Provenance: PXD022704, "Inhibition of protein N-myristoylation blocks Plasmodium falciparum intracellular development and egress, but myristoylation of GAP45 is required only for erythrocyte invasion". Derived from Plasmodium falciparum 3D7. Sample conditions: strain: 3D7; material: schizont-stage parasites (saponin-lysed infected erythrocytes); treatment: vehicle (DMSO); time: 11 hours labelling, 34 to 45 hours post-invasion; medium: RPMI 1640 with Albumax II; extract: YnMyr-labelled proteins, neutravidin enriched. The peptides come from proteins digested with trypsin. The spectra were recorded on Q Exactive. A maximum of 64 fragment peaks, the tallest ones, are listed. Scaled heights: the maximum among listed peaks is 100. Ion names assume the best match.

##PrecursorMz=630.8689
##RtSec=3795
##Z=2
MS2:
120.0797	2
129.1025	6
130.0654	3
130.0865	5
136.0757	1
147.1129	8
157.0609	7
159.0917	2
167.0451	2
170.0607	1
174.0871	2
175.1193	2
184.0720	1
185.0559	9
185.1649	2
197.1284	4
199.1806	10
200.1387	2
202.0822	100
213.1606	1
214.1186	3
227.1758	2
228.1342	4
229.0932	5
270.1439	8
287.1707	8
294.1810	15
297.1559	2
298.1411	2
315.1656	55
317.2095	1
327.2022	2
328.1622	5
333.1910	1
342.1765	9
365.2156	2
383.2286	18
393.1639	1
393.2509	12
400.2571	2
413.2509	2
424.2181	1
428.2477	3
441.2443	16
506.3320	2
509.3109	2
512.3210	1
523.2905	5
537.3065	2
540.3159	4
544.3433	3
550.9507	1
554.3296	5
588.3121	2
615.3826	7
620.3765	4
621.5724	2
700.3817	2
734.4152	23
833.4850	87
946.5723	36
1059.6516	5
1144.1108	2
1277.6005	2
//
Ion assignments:
imm(F) 120.0797
y1-H2O 129.1025
y1-NH3 130.0865
y1 147.1129
a2 174.0871
b2-H2O 184.0720
b2-NH3 185.0559
internal IV-CO 185.1649
internal LI-CO 199.1806
internal NL-CO 200.1387
b2 202.0822
internal IV 213.1606
internal VN 214.1186
internal LI 227.1758
internal NL 228.1342
internal NN 229.0932
a3 287.1707
y2 294.1810
b3-H2O 297.1559
b3-NH3 298.1411
b3 315.1656
internal IVN 327.2022
internal VNN 328.1622
internal NNI 342.1765
y3 393.2509
a4 400.2571
b4 428.2477
internal IVNN 441.2443
y4 506.3320
b5-H2O 509.3109
y5 620.3765
y6 734.4152
y7 833.4850
y8 946.5723
y9 1059.6516
Top hit: SNLIVNNIVFK
Match confidence: high
Elemental formula: C58H97N15O16 | Precursor mass error: -0.4 ppm | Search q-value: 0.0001 | Neutral mass: 1259.723 Da